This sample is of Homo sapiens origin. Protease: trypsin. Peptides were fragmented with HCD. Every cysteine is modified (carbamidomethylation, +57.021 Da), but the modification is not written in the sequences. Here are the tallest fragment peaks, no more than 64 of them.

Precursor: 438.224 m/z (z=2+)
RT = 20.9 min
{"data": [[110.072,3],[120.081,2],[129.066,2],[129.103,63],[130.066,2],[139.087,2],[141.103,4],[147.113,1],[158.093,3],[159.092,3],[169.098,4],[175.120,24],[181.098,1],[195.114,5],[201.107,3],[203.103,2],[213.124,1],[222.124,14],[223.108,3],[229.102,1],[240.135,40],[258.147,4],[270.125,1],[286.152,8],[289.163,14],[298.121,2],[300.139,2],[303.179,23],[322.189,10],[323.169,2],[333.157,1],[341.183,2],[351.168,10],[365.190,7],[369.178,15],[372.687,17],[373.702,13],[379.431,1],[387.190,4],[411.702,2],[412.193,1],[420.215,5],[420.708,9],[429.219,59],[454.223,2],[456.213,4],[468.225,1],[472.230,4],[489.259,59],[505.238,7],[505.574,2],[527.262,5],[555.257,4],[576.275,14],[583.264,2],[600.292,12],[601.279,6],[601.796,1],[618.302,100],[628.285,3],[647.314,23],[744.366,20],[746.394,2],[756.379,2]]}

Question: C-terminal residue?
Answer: Arginine (R)

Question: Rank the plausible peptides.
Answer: EKEWQR
How sure: confident

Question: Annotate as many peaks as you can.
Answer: y(4) 618.302, y(3) 489.259, precursor-H2O(2+) 429.219, b(2)-H2O 240.135, y(1) 175.120, y(2) 303.179, b(3)-H2O 369.178, y(5)(2+) 373.702, y(4)-H2O 600.292, b(5)(2+) 351.168, y(2)-NH3 286.152, y(5)-NH3(2+) 365.190, y(4)-NH3 601.279, b(3) 387.190, b(2) 258.147, b(4)-H2O 555.257, y(3)-NH3 472.230, imm. W 159.092, y(1)-NH3 158.093, y(5) 746.394
Likely co-fragmented peptide: MPAATDNR (2+, m/z 438.21): b(2) 229.102, y(2) 289.163, b(3) 300.139, y(4) 505.238, y(5) 576.275, y(6) 647.314, y(7) 744.366